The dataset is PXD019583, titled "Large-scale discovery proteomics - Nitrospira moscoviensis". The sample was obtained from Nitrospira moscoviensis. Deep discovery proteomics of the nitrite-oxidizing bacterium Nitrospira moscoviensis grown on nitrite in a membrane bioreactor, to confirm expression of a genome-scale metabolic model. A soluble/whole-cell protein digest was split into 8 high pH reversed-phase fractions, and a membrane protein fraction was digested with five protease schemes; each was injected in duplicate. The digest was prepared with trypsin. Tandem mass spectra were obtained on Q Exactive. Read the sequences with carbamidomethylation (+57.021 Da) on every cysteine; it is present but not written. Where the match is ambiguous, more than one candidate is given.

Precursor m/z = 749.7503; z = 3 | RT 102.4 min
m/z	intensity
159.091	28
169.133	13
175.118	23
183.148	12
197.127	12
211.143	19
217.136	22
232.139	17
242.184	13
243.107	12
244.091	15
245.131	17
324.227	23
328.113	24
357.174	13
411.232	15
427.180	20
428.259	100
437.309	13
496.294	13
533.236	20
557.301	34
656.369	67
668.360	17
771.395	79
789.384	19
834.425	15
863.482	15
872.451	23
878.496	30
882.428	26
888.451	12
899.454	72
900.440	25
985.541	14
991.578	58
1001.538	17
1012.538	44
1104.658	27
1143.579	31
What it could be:
1. LKPDDVPLLIMLQDVEPVGR - confident, 99%
Elemental formula: C101H171N25O30S; Precursor mass error: -2.4 ppm; Cleavages seen: 13 of 19; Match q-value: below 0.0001; From protein: Gamma-butyrobetaine hydroxylase-like N-terminal domain-containing protein (NITMOv2_3423, A0A0K2GFS4); Position in protein: 55-74; Taxon: Nitrospira moscoviensis; Neutral mass: 2246.229 Da; Order taken from the database: L1-K2, P3-V6, P7-L8, P17-V18
Interpreted peaks: 169.133 internal-VP-CO, 175.118 y1, 183.148 internal-PL-CO, 197.127 internal-VP, 211.143 internal-PL, 217.136 internal-IM-CO, 232.139 y2, 242.184 b2, 244.091 internal-QD, 245.131 internal-IM, 324.227 internal-PLL, 328.113 internal-PDD, 357.174 internal-LQD, 411.232 y4-NH3, 427.180 internal-PDDV, 428.259 y4, 437.309 internal-PLLI, 496.294 b9++, 557.301 y5, 656.369 y6, 668.360 b6, 771.395 y7, 878.496 b8, 882.428 y8-NH3, 899.454 y8, 991.578 b9, 1012.538 y9, 1104.658 b10, 1143.579 y10